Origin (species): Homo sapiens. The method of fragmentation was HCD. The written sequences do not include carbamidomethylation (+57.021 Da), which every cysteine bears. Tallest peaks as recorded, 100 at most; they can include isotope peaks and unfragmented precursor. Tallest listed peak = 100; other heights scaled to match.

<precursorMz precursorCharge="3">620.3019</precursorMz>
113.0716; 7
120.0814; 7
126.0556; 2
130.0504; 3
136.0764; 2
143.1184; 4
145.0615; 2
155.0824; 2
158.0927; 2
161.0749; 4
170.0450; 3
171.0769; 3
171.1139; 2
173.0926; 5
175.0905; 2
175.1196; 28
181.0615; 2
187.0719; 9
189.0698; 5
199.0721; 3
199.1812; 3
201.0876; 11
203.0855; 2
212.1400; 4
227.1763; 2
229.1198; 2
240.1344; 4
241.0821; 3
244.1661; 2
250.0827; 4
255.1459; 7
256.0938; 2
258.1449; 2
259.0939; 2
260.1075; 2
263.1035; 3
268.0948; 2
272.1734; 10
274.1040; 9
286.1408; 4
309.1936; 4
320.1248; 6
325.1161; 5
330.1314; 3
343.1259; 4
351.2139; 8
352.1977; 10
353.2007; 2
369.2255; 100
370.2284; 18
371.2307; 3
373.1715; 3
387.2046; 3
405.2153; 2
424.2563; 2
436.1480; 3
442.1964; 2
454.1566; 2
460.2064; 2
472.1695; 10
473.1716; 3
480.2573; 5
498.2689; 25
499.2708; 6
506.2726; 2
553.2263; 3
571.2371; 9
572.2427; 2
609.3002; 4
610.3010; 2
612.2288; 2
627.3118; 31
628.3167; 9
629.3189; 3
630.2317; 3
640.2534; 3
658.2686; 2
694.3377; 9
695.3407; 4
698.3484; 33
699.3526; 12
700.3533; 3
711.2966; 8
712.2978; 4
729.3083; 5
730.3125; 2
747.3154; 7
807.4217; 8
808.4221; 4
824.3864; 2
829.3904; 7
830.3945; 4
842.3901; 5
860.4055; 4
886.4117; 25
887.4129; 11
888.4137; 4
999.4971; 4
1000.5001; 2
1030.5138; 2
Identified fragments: 175.1196 y1, 272.1734 y2, 369.2255 y3, 498.2689 y4, 627.3118 y5, 698.3484 y6, 829.3904 y7, 886.4117 y8, 999.4971 y9, 747.3154 b8, 860.4055 b9, 1030.5138 b11, 158.0927 y1-17, 255.1459 y2-17, 351.2139 y3-18, 352.1977 y3-17, 480.2573 y4-18, 609.3002 y5-18, 199.0721 b2-18, 343.1259 b4-18, 472.1695 b5-18, 571.2371 b6-18, 658.2686 b7-18, 729.3083 b8-18, 842.3901 b9-18, 143.1184 LG-28 internal, 145.0615 SG internal, 161.0749 GM-28 internal, 171.1139 LG internal, 173.0926 AE-28 internal, 175.0905 MA-28 internal, 187.0719 GE internal, 189.0698 GM internal, 199.1812 LL-28 internal, 201.0876 AE internal, 203.0855 MA internal, 227.1763 LL internal, 229.1198 EV internal, 240.1344 VSA-18 internal, 241.0821 EE-18 internal, 256.0938 SGE-18 internal, 258.1449 VSA internal, 259.0939 EE internal, 260.1075 GMA internal, 274.1040 SGE internal, 286.1408 GEV internal, 330.1314 AEE internal, 371.2307 VSAL internal, 373.1715 SGEV internal, 353.2007 y3-17 iso1, 370.2284 y3 iso1, 473.1716 b5-18 iso1, 499.2708 y4 iso1, 572.2427 b6-18 iso1, 610.3010 y5-18 iso1, 628.3167 y5 iso1, 629.3189 y5 iso2, 699.3526 y6 iso1, 700.3533 y6 iso2, 730.3125 b8-18 iso1, 830.3945 y7 iso1, 887.4129 y8 iso1, 888.4137 y8 iso2, 1000.5001 y9 iso1
Likeliest peptide: ESSGEVSALLGMAEEPPR (very strong)
Calculated monoisotopic mass: 1857.8778 Da
Species: Homo sapiens
Observed mass: 1857.884 Da
Order not shown by the fragments: E1-A8